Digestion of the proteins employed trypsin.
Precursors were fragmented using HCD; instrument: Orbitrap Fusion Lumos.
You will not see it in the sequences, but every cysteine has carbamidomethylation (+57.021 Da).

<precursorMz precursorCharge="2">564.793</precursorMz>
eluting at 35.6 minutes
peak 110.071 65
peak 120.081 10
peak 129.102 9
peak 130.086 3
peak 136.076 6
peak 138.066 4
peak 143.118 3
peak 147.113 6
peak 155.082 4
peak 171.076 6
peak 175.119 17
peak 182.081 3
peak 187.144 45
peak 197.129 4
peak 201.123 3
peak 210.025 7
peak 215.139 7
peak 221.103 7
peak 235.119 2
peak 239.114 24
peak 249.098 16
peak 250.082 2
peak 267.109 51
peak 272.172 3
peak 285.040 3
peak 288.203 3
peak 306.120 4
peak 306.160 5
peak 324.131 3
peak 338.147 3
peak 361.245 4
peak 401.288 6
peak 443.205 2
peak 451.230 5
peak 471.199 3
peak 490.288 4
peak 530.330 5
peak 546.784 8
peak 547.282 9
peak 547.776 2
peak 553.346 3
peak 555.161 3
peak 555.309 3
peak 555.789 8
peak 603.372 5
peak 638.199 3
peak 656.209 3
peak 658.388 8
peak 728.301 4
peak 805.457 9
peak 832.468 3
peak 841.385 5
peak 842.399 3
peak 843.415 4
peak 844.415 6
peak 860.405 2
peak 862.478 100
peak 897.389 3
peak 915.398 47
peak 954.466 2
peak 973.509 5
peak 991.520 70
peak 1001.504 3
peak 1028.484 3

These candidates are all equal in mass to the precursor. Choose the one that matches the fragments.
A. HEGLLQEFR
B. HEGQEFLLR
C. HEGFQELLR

Answer C: HEGFQELLR.

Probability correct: 99%
Fragment annotation: {"110.071": "imm H", "120.081": "imm F", "175.119": "y1", "239.114": "a2", "249.098": "b2-H2O", "267.109": "b2", "288.203": "y2", "306.120": "b3-H2O", "324.131": "b3", "401.288": "y3", "443.205": "a4", "471.199": "b4", "530.330": "y4", "555.789": "precursor-H2O++", "658.388": "y5", "728.301": "b6", "805.457": "y6", "841.385": "b7", "862.478": "y7", "954.466": "b8", "973.509": "y8-H2O", "991.520": "y8"}